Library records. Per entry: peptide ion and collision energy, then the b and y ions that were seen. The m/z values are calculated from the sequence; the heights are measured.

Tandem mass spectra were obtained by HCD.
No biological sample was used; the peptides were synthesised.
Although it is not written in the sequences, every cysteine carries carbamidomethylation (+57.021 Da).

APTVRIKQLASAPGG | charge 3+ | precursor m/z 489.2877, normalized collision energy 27
(133.0608,8) <y2>, (169.0972,60) <b2>, (230.1135,999) <y3>
(270.1448,23) <b3>, (301.1506,26) <y4>, (369.2133,10) <b4>
(383.7503,2) <b7²⁺>, (388.1827,2) <y5>, (447.7796,24) <b8²⁺>
(504.3217,49) <b9²⁺>, (525.3143,43) <b5>, (539.8402,90) <b10²⁺>
(549.3250,4) <y11²⁺>, (583.3562,245) <b11²⁺>, (598.8591,7) <y12²⁺>
(618.8748,575) <b12²⁺>, (638.3984,46) <b6>, (649.3830,59) <y13²⁺>
(695.9119,41) <b14²⁺>, (697.9094,28) <y14²⁺>, (766.4934,18) <b7>
(894.5519,12) <b8>, (1007.6360,8) <b9>, (1078.6731,9) <b10>
(1165.7052,6) <b11>

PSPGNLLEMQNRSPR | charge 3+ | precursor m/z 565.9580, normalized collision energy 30
(175.1190,10) <y1>, (185.0921,149) <b2>, (272.1717,10) <y2>
(359.2037,9) <y3>, (444.7271,34) <y7²⁺>, (509.2484,50) <y8²⁺>
(565.7904,249) <y9²⁺>, (622.3324,78) <y10²⁺>, (679.3539,108) <y11²⁺>
(707.8646,237) <y12²⁺>, (756.3910,999) <y13²⁺>, (757.4064,103) <y6>
(799.9070,280) <y14²⁺>, (1017.4894,28) <y8>

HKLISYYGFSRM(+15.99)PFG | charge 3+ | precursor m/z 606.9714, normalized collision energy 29
(223.1077,342) <y2>, (266.1612,159) <b2>, (320.1605,366) <y3>
(371.7159,218) <b6²⁺>, (379.2452,103) <b3>, (429.2024,124) <y7²⁺>
(453.2476,163) <b7²⁺>, (457.7131,44) <y8²⁺>, (481.7584,52) <b8²⁺>
(492.3293,153) <b4>, (539.2448,96) <y9²⁺>, (555.2925,31) <b9²⁺>
(579.3613,116) <b5>, (623.2970,125) <y5>, (676.8591,171) <b11²⁺>
(710.3290,616) <y6>, (742.4246,415) <b6>, (750.3768,557) <b12²⁺>
(841.4240,159) <y14²⁺>, (857.3975,313) <y7>, (905.4880,145) <b7>
(914.4189,999) <y8>, (962.5094,144) <b8>, (1077.4822,165) <y9>

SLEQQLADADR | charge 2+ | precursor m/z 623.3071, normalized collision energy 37
(175.1190,730) <y1>, (201.1234,696) <b2>, (274.1272,8) <y5²⁺>
(290.1459,91) <y2>, (330.1660,154) <b3>, (330.6692,7) <y6²⁺>
(361.1830,999) <y3>, (458.2245,56) <b4>, (476.2100,489) <y4>
(523.2491,8) <y9²⁺>, (547.2471,976) <y5>, (586.2831,33) <b5>
(660.3311,772) <y6>, (699.3672,9) <b6>, (788.3897,449) <y7>
(916.4483,310) <y8>, (1045.4908,326) <y9>

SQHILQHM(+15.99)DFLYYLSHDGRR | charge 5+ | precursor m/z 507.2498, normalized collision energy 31
(130.0854,49) <y3³⁺>, (175.1190,311) <y1>, (194.6244,159) <y3²⁺>
(216.0979,54) <b2>, (320.6673,87) <y5²⁺>, (353.1568,164) <b3>
(364.1833,543) <y6²⁺>, (369.5064,43) <b9³⁺>, (388.2415,117) <y3>
(420.7254,800) <y7²⁺>, (422.7249,29) <b7²⁺>, (466.2408,140) <b4>
(476.2457,17) <y11³⁺>, (496.2426,62) <b8²⁺>, (502.2570,999) <y8²⁺>
(503.2685,190) <y4>, (553.7560,553) <b9²⁺>, (579.3250,54) <b5>
(583.7887,596) <y9²⁺>, (627.2902,539) <b10²⁺>, (640.3274,85) <y5>
(640.3307,85) <y10²⁺>, (683.8323,241) <b11²⁺>, (765.3639,26) <b12²⁺>

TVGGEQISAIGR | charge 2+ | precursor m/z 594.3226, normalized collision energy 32
(175.1190,55) <y1>, (201.1234,165) <b2>, (232.1404,82) <y2>
(258.1448,35) <b3>, (315.1663,13) <b4>, (345.2245,47) <y3>
(416.2616,64) <y4>, (437.2431,5) <y8²⁺>, (444.2089,11) <b5>
(503.2936,317) <y5>, (543.7988,8) <y11²⁺>, (572.2675,16) <b6>
(616.3777,206) <y6>, (685.3515,4) <b7>, (744.4363,179) <y7>
(873.4789,48) <y8>, (930.5003,112) <y9>, (987.5218,999) <y10>
(1086.5902,11) <y11>

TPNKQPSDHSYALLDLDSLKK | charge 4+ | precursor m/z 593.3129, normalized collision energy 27
(147.1128,84) <y1>, (199.1077,56) <b2>, (238.1656,50) <y4²⁺>
(275.2078,38) <y2>, (295.6790,47) <y5²⁺>, (313.1506,11) <b3>
(352.2211,298) <y6²⁺>, (388.2918,29) <y3>, (409.7346,160) <y7²⁺>
(419.1949,14) <b11³⁺>, (434.7116,18) <b8²⁺>, (441.2456,34) <b4>
(442.8740,45) <b12³⁺>, (466.2766,131) <y8²⁺>, (475.3239,174) <y4>
(480.5686,16) <b13³⁺>, (501.6120,40) <y13³⁺>, (503.2411,45) <b9²⁺>
(518.2633,22) <b14³⁺>, (522.8186,18) <y9²⁺>, (539.9543,18) <y14³⁺>
(546.7571,30) <b10²⁺>, (556.6057,74) <b15³⁺>, (569.3042,56) <b5>
(590.3508,464) <y5>, (601.3159,52) <y16³⁺>, (628.2888,67) <b11²⁺>
(639.8688,24) <y11²⁺>, (663.8073,691) <b12²⁺>, (683.3848,67) <y12²⁺>
(686.7004,22) <y18³⁺>, (699.3480,13) <b19³⁺>, (703.4349,214) <y6>
(720.3493,999) <b13²⁺>, (724.7147,72) <y19³⁺>, (751.9143,39) <y13²⁺>
(757.0656,50) <y20³⁺>, (776.8914,138) <b14²⁺>, (809.4278,24) <y14²⁺>
(818.4618,523) <y7>, (834.4048,497) <b15²⁺>, (852.9438,12) <y15²⁺>
(868.4159,38) <b8>, (890.9468,28) <b16²⁺>, (901.4702,45) <y16²⁺>
(931.5459,106) <y8>, (948.4603,36) <b17²⁺>, (991.9763,15) <b18²⁺>
(1044.6299,13) <y9>, (1048.5184,19) <b19²⁺>

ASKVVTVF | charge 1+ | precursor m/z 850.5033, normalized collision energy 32
(287.1714,390) <b3>, (386.2398,999) <b4>, (485.3082,608) <b5>
(586.3559,339) <b6>, (685.4243,274) <b7>

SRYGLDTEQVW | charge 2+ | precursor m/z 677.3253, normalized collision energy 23
(205.0972,595) <y1>, (244.1404,37) <b2>, (304.1656,319) <y2>
(397.1956,9) <b7²⁺>, (407.2037,13) <b3>, (432.2242,31) <y3>
(461.7169,84) <b8²⁺>, (464.2252,8) <b4>, (525.7462,519) <b9²⁺>
(575.2804,506) <b10²⁺>, (577.3093,74) <b5>, (662.3144,8) <y5>
(692.3362,101) <b6>, (777.3414,11) <y6>, (793.3839,86) <b7>
(922.4265,209) <b8>, (1050.4851,899) <b9>, (1110.5103,17) <y9>
(1149.5535,999) <b10>